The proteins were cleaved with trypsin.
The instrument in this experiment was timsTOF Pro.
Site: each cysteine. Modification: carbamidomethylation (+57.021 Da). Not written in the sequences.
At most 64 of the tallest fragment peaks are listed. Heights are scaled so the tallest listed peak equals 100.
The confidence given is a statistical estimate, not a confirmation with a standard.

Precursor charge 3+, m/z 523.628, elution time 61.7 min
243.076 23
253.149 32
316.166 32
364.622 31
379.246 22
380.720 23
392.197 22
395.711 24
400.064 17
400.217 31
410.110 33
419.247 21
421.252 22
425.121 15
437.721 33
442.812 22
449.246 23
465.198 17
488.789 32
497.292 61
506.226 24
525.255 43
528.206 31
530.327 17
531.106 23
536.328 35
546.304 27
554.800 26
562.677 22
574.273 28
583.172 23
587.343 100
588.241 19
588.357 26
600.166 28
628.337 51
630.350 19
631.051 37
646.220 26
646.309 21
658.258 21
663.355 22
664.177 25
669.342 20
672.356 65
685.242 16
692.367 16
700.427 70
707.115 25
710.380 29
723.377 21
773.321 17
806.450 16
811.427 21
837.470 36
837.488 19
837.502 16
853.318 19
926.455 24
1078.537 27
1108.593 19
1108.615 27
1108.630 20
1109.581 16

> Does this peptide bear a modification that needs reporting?
No, none.

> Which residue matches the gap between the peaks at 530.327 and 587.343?
The gap amounts to 57.016; the matching residue is glycine (G) at residue mass 57.021.

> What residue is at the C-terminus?
R (arginine).

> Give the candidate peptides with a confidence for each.
LLSFDGVHLGIIER (prob. 99%)

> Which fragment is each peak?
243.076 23 ?
253.149 32 ?
316.166 32 ?
364.622 31 ?
379.246 22 ?
380.720 23 ?
392.197 22 ?
395.711 24 ?
400.064 17 ?
400.217 31 y3-17
410.110 33 ?
419.247 21 y7^2
421.252 22 HLGI internal
425.121 15 ?
437.721 33 ?
442.812 22 ?
449.246 23 ?
465.198 17 ?
488.789 32 ?
497.292 61 y9^2
506.226 24 ?
525.255 43 ?
528.206 31 ?
530.327 17 y4
531.106 23 ?
536.328 35 ?
546.304 27 ?
554.800 26 y10^2
562.677 22 ?
574.273 28 ?
583.172 23 ?
587.343 100 y5
588.241 19 ?
588.357 26 ?
600.166 28 ?
628.337 51 y11^2
630.350 19 ?
631.051 37 ?
646.220 26 ?
646.309 21 ?
658.258 21 ?
663.355 22 ?
664.177 25 ?
669.342 20 ?
672.356 65 ?
685.242 16 ?
692.367 16 ?
700.427 70 y6
707.115 25 ?
710.380 29 ?
723.377 21 ?
773.321 17 ?
806.450 16 ?
811.427 21 ?
837.470 36 ?
837.488 19 y7
837.502 16 ?
853.318 19 ?
926.455 24 ?
1078.537 27 ?
1108.593 19 ?
1108.615 27 y10
1108.630 20 ?
1109.581 16 ?